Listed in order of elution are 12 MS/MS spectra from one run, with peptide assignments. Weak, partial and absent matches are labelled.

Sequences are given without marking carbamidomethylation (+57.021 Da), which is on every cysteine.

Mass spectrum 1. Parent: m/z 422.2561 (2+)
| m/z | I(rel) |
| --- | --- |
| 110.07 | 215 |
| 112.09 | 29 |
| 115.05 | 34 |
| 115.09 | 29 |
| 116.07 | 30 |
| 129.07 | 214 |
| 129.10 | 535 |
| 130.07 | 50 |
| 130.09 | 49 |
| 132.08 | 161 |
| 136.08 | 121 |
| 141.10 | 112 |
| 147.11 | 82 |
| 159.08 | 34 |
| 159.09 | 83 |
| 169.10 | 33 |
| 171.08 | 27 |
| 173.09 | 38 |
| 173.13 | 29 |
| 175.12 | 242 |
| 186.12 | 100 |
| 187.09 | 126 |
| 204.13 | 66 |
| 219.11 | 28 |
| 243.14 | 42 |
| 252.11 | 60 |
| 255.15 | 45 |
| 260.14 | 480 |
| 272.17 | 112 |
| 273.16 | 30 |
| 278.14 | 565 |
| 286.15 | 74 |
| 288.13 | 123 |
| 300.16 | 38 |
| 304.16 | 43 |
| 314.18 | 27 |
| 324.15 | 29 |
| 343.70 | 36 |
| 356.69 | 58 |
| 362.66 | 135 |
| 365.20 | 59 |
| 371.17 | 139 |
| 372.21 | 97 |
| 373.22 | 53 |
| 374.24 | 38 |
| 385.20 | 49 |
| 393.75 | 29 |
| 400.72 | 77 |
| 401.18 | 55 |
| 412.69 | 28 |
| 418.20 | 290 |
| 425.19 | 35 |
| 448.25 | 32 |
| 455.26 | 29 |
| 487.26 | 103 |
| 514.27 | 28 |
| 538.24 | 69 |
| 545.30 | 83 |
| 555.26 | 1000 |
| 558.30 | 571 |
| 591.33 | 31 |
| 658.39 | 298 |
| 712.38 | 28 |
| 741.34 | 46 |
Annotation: y1-H2O+ 129.10 | y1-NH3+ 130.09 | y1+ 147.11 | y2-H2O+ 186.12 | y2+ 204.13 | b5-H2O++ 255.15 | b2+ 314.18 | y4+ 374.24
Suggested sequence: K[+114.0429]AVGGLGK
Probability correct: 0.90
Lower-ranked matches: n/a
Mods: a diglycine remnant of ubiquitin on K1
Matched intensity: 12%
Backbone bonds with an ion: 4 of 7
Protein match: Dermcidin (DCD, P81605)
Position in protein: 75-82

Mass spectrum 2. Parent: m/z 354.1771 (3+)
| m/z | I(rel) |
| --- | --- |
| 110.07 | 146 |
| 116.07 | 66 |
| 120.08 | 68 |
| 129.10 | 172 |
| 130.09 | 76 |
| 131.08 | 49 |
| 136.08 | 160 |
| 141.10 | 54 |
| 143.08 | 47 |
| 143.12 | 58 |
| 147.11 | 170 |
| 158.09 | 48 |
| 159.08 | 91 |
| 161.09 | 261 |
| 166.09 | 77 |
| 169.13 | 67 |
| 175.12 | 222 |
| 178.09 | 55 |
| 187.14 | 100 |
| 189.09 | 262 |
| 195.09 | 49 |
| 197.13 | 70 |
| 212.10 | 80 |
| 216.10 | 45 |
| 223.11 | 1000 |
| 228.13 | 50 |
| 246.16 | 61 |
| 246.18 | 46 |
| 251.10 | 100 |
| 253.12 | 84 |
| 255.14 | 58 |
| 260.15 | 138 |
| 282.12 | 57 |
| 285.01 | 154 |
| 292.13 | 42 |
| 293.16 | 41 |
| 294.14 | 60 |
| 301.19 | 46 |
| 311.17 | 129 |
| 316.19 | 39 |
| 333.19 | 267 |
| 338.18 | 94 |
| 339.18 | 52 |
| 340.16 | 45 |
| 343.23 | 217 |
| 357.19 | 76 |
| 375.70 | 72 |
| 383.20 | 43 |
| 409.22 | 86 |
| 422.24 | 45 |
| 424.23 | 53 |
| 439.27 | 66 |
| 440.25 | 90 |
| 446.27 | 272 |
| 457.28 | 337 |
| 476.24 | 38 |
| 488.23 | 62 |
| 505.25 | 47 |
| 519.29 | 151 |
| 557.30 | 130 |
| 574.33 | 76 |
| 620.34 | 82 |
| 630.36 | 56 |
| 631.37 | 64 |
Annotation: Imm-H 110.07 | Imm-Y 136.08 | y1-NH3+ 158.09 | y1+ 175.12 | b3+ 282.12 | y2+ 338.18 | y3+ 409.22 | b5-H2O+ 505.25
Suggested sequence: SGHLQEAYR
Probability correct: 0.90
Lower-ranked matches: n/a
Mods: none
Matched intensity: 12%
Backbone bonds with an ion: 4 of 8
Protein match: Nuclear pore protein (A0A0F7SFQ0)
Position in protein: 409-417

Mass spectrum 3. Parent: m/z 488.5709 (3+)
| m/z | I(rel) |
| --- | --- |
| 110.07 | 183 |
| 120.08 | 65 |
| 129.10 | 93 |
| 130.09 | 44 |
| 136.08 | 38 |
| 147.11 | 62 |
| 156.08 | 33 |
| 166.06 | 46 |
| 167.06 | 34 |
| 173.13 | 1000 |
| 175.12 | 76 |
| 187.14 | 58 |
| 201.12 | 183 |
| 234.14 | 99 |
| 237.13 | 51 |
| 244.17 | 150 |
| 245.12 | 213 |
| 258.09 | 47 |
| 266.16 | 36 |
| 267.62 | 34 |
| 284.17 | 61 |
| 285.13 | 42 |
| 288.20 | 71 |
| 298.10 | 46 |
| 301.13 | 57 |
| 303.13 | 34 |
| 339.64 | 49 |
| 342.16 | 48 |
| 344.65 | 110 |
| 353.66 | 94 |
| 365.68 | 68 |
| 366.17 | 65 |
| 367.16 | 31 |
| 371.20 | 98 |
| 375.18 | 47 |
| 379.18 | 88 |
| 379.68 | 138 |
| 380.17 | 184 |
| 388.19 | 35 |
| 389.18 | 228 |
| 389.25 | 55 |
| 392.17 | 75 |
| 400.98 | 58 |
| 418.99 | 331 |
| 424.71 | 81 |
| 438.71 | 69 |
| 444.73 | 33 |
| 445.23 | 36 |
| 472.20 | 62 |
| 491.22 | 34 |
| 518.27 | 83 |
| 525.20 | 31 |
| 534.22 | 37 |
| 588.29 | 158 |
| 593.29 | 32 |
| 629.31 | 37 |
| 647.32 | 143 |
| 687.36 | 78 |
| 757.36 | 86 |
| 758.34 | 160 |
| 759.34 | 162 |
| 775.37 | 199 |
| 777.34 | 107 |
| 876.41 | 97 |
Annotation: Imm-H 110.07 | y1+ 175.12 | b2+ 237.13 | y4++ 245.12 | b4++ 267.62 | b5++ 303.13 | b6-H2O++ 344.65 | b6++ 353.66 | b7-H2O++ 380.17 | b7++ 389.18 | y3+ 392.17 | b8++ 438.71 | y4-NH3+ 472.20 | b4+ 534.22 | y5+ 588.29 | y6+ 687.36 | b7+ 777.34 | b8+ 876.41
Suggested sequence: VHCHATAVVPCGR
Probability correct: 0.99
Lower-ranked matches: n/a
Mods: only the fixed ones
Matched intensity: 30%
Backbone bonds with an ion: 9 of 12
Protein match: Casein kinase II subunit beta (A0A0F7SF38)
Position in protein: 130-142
Further peaks fit a co-eluting peptide: SLQEFHSK (2+), giving y1+ 147.11 | b2+ 201.12 | y2+ 234.14 | y3+ 371.20 | y4+ 518.27 | y5+ 647.32 | y6+ 775.37

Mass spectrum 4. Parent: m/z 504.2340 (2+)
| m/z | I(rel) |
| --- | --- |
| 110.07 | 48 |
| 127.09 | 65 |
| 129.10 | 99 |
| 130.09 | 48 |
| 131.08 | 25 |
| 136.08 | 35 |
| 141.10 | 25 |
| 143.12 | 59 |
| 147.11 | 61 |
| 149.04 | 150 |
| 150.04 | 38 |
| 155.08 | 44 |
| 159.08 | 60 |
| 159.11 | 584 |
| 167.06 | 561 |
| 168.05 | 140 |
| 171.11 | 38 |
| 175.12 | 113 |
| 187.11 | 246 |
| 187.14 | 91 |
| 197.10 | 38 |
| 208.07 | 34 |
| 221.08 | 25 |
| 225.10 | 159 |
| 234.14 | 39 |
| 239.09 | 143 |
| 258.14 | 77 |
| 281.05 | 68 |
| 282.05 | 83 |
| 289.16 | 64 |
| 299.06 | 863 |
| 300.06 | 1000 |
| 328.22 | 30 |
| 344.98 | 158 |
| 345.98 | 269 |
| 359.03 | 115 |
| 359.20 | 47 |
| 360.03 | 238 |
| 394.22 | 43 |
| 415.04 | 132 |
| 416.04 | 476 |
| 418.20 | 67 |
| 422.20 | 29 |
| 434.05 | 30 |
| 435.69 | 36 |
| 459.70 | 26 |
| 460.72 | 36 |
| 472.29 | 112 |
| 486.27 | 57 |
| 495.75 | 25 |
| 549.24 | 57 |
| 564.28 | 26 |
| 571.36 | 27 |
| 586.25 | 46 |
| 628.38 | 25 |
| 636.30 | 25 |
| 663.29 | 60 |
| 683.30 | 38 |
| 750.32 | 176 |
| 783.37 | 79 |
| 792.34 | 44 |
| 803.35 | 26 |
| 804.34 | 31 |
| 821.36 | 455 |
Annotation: a2+ 159.11 | y1+ 175.12 | b2+ 187.11 | b3+ 258.14 | y2+ 289.16 | y3+ 418.20 | y8++ 460.72 | y4+ 549.24 | y5+ 663.29 | y6+ 750.32 | y7-H2O+ 803.35 | y7-NH3+ 804.34 | y7+ 821.36
Suggested sequence: SVASNMENR
Probability correct: 0.90
Lower-ranked matches: n/a
Mods: none
Matched intensity: 24%
Backbone bonds with an ion: 8 of 8

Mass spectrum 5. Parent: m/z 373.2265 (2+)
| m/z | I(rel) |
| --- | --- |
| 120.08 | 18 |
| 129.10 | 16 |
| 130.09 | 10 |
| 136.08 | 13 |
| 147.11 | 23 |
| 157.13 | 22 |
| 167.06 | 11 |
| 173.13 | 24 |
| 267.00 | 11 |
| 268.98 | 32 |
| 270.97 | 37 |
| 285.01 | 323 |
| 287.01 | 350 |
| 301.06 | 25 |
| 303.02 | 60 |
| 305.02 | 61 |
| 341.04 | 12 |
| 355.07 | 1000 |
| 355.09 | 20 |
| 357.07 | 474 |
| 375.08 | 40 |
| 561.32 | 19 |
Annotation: y1-H2O+ 129.10 | y1-NH3+ 130.09 | y1+ 147.11 | a2+ 157.13 | y5+ 561.32
Suggested sequence: ALLETAK
Probability correct: 0.90
Lower-ranked matches: n/a
Mods: none
Matched intensity: 3%
Backbone bonds with an ion: 2 of 6
Protein match: 2,3-bisphosphoglycerate-independent phosphoglycerate mutase (A0A0F7SGI1)
Position in protein: 135-141

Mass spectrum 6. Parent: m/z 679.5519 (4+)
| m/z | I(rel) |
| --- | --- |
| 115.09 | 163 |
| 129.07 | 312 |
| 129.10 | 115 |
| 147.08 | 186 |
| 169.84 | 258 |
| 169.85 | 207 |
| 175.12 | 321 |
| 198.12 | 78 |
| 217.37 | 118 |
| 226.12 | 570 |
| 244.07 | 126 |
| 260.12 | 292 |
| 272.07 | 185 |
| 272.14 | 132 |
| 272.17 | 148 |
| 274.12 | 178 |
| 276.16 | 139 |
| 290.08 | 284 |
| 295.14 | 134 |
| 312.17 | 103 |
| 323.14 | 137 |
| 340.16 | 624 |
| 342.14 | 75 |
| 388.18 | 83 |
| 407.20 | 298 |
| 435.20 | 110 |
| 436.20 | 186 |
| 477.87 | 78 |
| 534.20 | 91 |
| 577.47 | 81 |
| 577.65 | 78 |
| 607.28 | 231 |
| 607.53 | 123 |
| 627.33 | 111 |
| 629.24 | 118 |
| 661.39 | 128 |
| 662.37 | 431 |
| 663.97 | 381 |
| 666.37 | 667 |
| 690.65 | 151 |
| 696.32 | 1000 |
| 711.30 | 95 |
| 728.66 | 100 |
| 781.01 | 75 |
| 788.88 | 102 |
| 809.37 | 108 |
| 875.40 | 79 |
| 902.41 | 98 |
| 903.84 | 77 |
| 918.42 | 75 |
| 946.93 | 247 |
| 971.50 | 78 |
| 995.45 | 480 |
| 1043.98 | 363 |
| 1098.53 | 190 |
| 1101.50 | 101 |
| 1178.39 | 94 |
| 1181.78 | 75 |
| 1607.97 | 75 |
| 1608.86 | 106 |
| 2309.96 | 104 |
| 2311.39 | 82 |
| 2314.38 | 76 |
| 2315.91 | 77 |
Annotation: y1+ 175.12 | b2-H2O+ 272.07 | y5-H2O++ 276.16 | b2+ 290.08 | internal-PQN 340.16 | y21++++ 607.28 | y21++++ isotope 607.53 | y10++ 627.33 | b5+ 629.24 | y17+++ 663.97 | y6+ 666.37 | y18+++ 696.32 | y12++ 788.88 | y21+++ 809.37 | y15++ 918.42 | y16++ 946.93 | y17++ 995.45 | y18++ 1043.98
Suggested sequence: ECPQNPPGSGDCYK[+114.0429]CGKPGHISR
Probability correct: 0.55
Lower-ranked matches: ECPQNPPGSGDCYKCGK[+114.0429]PGHISR, 0.35
Protein match: Zinc knuckle domain protein (A0A0F7SHP6)
Position in protein: 59-81

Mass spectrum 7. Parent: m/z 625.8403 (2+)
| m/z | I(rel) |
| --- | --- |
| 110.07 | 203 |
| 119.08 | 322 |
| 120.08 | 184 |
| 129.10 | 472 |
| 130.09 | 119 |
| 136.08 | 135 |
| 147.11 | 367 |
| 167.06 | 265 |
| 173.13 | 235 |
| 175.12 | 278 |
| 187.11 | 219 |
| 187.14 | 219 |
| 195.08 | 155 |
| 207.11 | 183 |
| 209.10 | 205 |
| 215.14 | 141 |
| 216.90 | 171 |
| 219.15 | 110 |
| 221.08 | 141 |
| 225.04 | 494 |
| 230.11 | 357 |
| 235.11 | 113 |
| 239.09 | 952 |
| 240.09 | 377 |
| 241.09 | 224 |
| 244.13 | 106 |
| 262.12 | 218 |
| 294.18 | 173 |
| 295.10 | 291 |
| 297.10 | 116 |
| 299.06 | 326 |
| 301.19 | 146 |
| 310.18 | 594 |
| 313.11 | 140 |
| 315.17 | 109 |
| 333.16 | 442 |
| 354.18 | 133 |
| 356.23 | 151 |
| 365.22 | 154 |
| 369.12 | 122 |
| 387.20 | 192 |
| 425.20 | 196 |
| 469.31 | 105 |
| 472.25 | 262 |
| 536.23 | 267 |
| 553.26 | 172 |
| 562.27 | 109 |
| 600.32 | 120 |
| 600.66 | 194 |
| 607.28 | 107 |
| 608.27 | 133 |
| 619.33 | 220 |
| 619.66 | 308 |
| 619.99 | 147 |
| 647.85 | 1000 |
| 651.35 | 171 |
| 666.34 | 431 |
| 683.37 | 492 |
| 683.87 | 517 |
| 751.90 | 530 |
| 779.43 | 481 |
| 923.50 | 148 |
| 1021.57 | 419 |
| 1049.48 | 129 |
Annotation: y1-H2O+ 129.10 | y1-NH3+ 130.09 | Imm-Y 136.08 | y1+ 147.11 | b2+ 230.11 | y2+ 310.18 | y3+ 425.20 | internal-K[+114.0429]IL 469.31 | b3+ 472.25 | y4+ 553.26 | y5+ 666.34 | y6+ 779.43 | b7-H2O+ 923.50 | y7+ 1021.57
Suggested sequence: TQK[+114.0429]ILQDYK
Probability correct: 0.99
Lower-ranked matches: n/a
Mods: a diglycine remnant of ubiquitin on K3
Matched intensity: 25%
Backbone bonds with an ion: 7 of 8
Protein match: ATP synthase subunit beta (A0A0F7ST58)
Position in protein: 434-442

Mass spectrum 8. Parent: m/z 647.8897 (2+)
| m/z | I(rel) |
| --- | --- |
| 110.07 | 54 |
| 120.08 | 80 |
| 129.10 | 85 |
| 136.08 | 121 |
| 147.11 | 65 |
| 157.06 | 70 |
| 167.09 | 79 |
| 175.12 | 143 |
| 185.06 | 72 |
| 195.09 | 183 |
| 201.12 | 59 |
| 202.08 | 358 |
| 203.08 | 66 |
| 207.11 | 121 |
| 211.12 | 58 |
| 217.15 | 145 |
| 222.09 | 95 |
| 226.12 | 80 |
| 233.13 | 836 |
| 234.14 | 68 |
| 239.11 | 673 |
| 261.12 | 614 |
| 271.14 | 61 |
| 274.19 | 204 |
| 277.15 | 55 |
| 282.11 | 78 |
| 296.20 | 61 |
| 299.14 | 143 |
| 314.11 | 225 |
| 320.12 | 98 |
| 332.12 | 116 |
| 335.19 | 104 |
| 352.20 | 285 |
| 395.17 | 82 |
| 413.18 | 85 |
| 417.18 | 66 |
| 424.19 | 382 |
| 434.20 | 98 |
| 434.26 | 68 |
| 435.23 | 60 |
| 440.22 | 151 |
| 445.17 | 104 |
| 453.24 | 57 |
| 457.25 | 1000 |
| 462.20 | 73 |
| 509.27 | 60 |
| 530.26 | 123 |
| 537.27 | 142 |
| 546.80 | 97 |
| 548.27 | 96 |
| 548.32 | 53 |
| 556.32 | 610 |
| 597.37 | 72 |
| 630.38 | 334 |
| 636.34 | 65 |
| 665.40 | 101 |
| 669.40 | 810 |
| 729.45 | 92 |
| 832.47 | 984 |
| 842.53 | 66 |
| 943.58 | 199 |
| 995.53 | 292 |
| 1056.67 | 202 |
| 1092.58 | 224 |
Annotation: Imm-H 110.07 | y1-H2O+ 129.10 | y1+ 147.11 | a2+ 211.12 | y2+ 234.14 | b2+ 239.11 | internal-VPV 296.20 | y3+ 335.19 | b3+ 352.20 | y4+ 434.26 | b4-H2O+ 435.23 | b4+ 453.24 | b5-H2O+ 548.32 | y11++ 597.37 | y6+ 630.38 | b6+ 665.40 | y7+ 729.45 | y8+ 842.53 | y9+ 943.58 | y10+ 1056.67
Suggested sequence: THLTIVPVVTSK
Probability correct: 0.99
Lower-ranked matches: n/a
Mods: none
Matched intensity: 22%
Backbone bonds with an ion: 10 of 11
Protein match: chitin synthase (A0A0F7SQE5)
Position in protein: 1026-1037

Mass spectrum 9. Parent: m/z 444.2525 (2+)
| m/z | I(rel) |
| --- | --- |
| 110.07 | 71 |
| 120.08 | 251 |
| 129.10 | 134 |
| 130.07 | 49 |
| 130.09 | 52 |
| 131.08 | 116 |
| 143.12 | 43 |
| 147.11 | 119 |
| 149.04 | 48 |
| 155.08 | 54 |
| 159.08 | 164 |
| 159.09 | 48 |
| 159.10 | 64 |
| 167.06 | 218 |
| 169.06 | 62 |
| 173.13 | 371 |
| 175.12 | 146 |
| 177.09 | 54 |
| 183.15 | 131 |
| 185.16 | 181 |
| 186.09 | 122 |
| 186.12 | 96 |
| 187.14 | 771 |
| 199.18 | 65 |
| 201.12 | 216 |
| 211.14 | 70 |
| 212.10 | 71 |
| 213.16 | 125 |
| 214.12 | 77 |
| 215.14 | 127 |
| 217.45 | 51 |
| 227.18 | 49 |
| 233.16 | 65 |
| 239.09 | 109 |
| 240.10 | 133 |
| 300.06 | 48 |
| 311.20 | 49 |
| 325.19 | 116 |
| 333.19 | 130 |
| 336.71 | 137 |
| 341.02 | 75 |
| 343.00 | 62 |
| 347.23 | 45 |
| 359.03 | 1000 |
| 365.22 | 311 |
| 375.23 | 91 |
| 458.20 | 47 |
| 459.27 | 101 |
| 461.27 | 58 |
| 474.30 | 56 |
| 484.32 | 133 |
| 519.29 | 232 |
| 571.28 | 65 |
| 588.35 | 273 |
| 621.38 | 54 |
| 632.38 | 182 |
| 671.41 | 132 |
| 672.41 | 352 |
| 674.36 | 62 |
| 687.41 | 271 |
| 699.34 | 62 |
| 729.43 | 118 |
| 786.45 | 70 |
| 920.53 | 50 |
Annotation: y1-H2O+ 129.10 | y1-NH3+ 130.09 | a2+ 131.08 | y1+ 147.11 | b2+ 159.08 | Imm-W 159.09 | y2+ 333.19 | y6++ 365.22 | y4+ 519.29 | y5+ 632.38 | y6+ 729.43 | y7+ 786.45
Suggested sequence: TGPLSVWK
Probability correct: 0.99
Lower-ranked matches: n/a
Mods: none
Matched intensity: 19%
Backbone bonds with an ion: 6 of 7
Protein match: Uncharacterized protein (A0A0F7SGG5)
Position in protein: 337-344
Further peaks fit a co-eluting peptide: SLVNVLSR (2+), giving y1+ 175.12 | b2+ 201.12 | y3+ 375.23 | y4+ 474.30 | y5+ 588.35 | y6+ 687.41

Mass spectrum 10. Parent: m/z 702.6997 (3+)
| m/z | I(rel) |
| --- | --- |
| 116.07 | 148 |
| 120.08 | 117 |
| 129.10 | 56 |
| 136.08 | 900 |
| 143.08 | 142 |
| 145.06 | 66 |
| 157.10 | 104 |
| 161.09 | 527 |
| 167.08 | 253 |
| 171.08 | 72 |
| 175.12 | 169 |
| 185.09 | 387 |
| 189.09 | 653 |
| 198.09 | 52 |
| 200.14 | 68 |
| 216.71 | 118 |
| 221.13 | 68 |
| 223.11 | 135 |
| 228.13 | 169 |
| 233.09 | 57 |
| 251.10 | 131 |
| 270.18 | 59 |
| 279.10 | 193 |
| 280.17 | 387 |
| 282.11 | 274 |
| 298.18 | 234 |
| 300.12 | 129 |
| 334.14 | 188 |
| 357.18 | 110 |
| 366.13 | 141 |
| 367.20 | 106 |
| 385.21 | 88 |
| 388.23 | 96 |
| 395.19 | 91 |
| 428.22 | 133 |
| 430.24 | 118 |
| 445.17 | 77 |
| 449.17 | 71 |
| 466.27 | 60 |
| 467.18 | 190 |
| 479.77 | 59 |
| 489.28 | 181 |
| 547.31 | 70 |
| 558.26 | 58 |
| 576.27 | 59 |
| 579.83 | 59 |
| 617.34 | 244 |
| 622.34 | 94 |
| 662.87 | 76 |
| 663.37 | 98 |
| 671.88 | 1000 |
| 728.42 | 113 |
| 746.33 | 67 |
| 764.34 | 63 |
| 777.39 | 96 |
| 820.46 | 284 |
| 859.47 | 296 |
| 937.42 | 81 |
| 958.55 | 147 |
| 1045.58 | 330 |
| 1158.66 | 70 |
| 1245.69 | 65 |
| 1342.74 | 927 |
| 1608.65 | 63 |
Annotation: Imm-Y 136.08 | internal-PS-CO 157.10 | a2+ 161.09 | internal-PS-H2O 167.08 | b2-H2O+ 171.08 | y1+ 175.12 | internal-PS 185.09 | b2+ 189.09 | internal-SY-CO 223.11 | internal-SY-H2O 233.09 | internal-SY 251.10 | internal-YD 279.10 | internal-PSI-H2O 280.17 | internal-DPS-H2O 282.11 | internal-PSI 298.18 | internal-DPS 300.12 | b3-H2O+ 334.14 | internal-SYD 366.13 | internal-SIPS 385.21 | y3+ 388.23 | y6++ 430.24 | b4-H2O+ 449.17 | b4+ 467.18 | y7++ 479.77 | y4+ 489.28 | y9++ 579.83 | y5+ 617.34 | y11-H2O++ 662.87 | y11-NH3++ 663.37 | y11++ 671.88 | y12++ 728.42 | b7-H2O+ 746.33 | b7+ 764.34 | y14++ 820.46 | y6+ 859.47 | y7+ 958.55 | y8+ 1045.58 | y9+ 1158.66 | y10+ 1245.69 | y11+ 1342.74
Suggested sequence: TSYDPSIPSLSVK[+114.0429]QTNVR
Probability correct: 0.99
Lower-ranked matches: n/a
Mods: a diglycine remnant of ubiquitin on K13
Matched intensity: 82%
Backbone bonds with an ion: 13 of 17
Protein match: Fe2 /Zn2 regulated transporter (A0A0F7SEY8)
Position in protein: 194-211

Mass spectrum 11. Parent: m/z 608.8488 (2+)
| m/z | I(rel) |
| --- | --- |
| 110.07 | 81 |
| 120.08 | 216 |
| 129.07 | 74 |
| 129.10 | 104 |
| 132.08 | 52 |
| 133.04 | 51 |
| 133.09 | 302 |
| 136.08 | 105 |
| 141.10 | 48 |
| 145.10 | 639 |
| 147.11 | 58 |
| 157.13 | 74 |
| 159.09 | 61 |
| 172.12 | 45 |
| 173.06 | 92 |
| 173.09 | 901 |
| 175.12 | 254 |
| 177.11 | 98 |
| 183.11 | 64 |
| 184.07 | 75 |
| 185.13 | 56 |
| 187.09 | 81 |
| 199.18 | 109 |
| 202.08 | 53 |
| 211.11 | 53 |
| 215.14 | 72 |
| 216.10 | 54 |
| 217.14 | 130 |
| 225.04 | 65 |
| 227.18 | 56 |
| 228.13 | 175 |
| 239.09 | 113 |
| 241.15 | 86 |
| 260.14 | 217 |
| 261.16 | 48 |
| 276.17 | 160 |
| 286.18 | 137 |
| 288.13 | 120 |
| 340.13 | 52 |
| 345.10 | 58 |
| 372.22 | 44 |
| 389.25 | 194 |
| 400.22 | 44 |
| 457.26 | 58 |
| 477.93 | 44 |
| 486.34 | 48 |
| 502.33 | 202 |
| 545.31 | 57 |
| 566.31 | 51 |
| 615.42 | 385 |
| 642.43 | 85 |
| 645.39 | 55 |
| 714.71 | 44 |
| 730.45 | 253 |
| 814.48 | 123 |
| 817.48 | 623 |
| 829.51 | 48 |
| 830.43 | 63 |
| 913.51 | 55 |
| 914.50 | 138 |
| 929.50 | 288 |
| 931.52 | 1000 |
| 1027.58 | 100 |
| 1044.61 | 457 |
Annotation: a2+ 145.10 | internal-AL-CO 157.13 | b2+ 173.09 | y1+ 175.12 | internal-NS-H2O 184.07 | internal-AL 185.13 | internal-LL-CO 199.18 | internal-NS 202.08 | internal-LT 215.14 | internal-LL 227.18 | internal-LN 228.13 | y2+ 276.17 | b3+ 286.18 | y3-NH3+ 372.22 | y3+ 389.25 | b4+ 400.22 | y8-H2O++ 457.26 | y4+ 502.33 | y5+ 615.42 | y6+ 730.45 | y7+ 817.48 | y8-H2O+ 913.51 | y8-NH3+ 914.50 | y8+ 931.52 | y9-NH3+ 1027.58 | y9+ 1044.61
Suggested sequence: TALNSDLLLTR
Probability correct: 0.99
Lower-ranked matches: n/a
Mods: none
Matched intensity: 65%
Backbone bonds with an ion: 9 of 10
Protein match: RNA-binding protein SART3 (RRM superfamily) (A0A0F7SEW3)
Position in protein: 372-382

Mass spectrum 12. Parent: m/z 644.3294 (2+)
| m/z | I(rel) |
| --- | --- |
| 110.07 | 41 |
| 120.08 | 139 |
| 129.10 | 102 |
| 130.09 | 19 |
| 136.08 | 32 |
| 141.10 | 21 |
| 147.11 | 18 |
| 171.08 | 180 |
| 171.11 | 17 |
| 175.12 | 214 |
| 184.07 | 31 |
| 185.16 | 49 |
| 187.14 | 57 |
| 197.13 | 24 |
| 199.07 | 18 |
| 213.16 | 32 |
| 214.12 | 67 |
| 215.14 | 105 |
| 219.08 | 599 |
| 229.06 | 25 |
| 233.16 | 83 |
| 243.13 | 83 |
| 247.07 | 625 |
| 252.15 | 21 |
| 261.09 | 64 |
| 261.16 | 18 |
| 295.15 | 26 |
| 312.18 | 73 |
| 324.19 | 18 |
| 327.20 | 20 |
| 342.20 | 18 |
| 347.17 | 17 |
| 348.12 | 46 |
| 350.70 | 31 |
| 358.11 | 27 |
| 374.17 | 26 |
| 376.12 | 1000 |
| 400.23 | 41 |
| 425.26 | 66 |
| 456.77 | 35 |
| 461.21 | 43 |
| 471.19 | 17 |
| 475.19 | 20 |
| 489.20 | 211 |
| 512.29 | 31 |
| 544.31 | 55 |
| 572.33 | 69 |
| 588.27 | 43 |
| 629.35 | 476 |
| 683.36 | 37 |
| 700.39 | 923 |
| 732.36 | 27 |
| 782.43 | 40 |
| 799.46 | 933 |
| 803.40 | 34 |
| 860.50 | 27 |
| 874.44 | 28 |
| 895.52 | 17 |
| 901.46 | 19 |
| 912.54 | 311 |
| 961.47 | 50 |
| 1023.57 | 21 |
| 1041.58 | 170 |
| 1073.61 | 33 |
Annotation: Imm-H 110.07 | Imm-F 120.08 | internal-VA 171.11 | y1+ 175.12 | internal-IV-CO 185.16 | internal-IV 213.16 | internal-EI-CO 215.14 | a2+ 219.08 | b2-H2O+ 229.06 | internal-FL-CO 233.16 | internal-EI 243.13 | b2+ 247.07 | internal-ME 261.09 | internal-FL 261.16 | y2-NH3+ 295.15 | y2+ 312.18 | internal-EIV-H2O 324.19 | internal-EIV 342.20 | a3+ 348.12 | y6++ 350.70 | b3-H2O+ 358.11 | internal-MEI 374.17 | b3+ 376.12 | y7++ 400.23 | y3+ 425.26 | y8++ 456.77 | a4+ 461.21 | b4-H2O+ 471.19 | b4+ 489.20 | y9-H2O++ 512.29 | y4+ 572.33 | b5+ 588.27 | y5+ 629.35 | y6-NH3+ 683.36 | y6+ 700.39 | y7-NH3+ 782.43 | y7+ 799.46 | y8-NH3+ 895.52 | y8+ 912.54 | y9-H2O+ 1023.57 | y9+ 1041.58
Suggested sequence: DMEIVAGFLHR
Probability correct: 0.99
Lower-ranked matches: n/a
Mods: none
Matched intensity: 88%
Backbone bonds with an ion: 9 of 10
Protein match: Serine hydroxymethyltransferase (A0A0F7SJC7)
Position in protein: 433-443

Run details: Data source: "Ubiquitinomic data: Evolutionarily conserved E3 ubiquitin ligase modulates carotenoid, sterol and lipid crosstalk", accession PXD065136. Organism of origin: Phaffia rhodozyma. Experimental condition: strain: CBS 6938; genotype: wild type; material: cells; time: 12 h culture; extract: K-ε-GG ubiquitin remnant peptide enrichment. Digestion protease: trypsin. Instrument used: Q Exactive HF-X. Fragmentation used: HCD.